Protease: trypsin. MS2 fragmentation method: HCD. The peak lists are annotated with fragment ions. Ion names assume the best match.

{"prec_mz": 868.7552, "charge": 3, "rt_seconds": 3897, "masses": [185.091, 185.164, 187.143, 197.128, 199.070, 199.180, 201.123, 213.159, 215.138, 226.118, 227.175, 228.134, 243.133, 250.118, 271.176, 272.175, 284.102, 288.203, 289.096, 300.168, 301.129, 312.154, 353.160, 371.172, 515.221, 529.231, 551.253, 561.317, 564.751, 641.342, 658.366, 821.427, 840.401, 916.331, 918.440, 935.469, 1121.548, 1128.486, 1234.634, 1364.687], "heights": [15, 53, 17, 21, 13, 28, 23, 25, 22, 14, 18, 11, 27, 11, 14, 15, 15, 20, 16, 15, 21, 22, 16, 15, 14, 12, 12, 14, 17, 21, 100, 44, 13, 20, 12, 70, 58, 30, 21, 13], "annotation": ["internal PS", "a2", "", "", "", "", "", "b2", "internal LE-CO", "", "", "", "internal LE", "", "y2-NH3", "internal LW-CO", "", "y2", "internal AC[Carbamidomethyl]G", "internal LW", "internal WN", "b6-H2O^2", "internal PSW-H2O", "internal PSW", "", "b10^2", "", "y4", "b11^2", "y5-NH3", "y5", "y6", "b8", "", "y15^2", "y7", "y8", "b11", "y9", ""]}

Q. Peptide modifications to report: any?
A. Yes. Present: oxidation on M4 and carbamidomethylation on C9.

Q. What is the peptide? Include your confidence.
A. LVSM[Oxidation]GHQAC[Carbamidomethyl]GALELWNYPSWLR
Probability correct: 0.99
Also possible: -

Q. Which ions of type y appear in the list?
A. y2, y4, y5, y6, y7, y8, y9 and y15.

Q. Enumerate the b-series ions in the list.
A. b2, b8, b10 and b11.